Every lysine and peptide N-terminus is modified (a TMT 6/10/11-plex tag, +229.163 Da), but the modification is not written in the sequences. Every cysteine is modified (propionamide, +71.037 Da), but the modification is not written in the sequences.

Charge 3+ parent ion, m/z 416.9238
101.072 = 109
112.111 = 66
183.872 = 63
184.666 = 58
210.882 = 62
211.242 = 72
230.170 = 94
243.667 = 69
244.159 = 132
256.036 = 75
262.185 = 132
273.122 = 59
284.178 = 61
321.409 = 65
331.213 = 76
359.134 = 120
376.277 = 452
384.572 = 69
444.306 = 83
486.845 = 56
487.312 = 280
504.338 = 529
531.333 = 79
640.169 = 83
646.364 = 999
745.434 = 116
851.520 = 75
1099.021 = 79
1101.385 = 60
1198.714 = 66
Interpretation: TLSDVQK 99%
Modified residues: only the fixed ones
Chemical formula: C49[13C]8H99N11[15N]2O17
Theoretical neutral mass: 1247.7491 Da
Mass error: +0.4 ppm
Bond coverage: 6 of 6
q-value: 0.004
Protein: Choline transporter-like protein 1 (Slc44a1, Q6X893)
Protein positions: 123-129
Species: Mus musculus
Residues whose order the peaks leave open: none
Peak identities:
646.364 b4
504.338 y2
376.277 y1
487.312 y2-17
244.159 y2-17^2+
745.434 b5
101.072 imm(Q)
230.170 intact tag
444.306 b2
531.333 b3
331.213 b1

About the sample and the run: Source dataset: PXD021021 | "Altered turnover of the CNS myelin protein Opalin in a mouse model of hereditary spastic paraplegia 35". In terms of species, the sample is from Mus musculus. Experimental condition: material: brain myelin; mixed conditions: wild type and FA2H knockout at 6, 13 and 17 months. Cleavage enzyme: trypsin. Source instrument: LTQ Orbitrap Velos. The software merged each recognised isotope cluster into one peak at charge 1.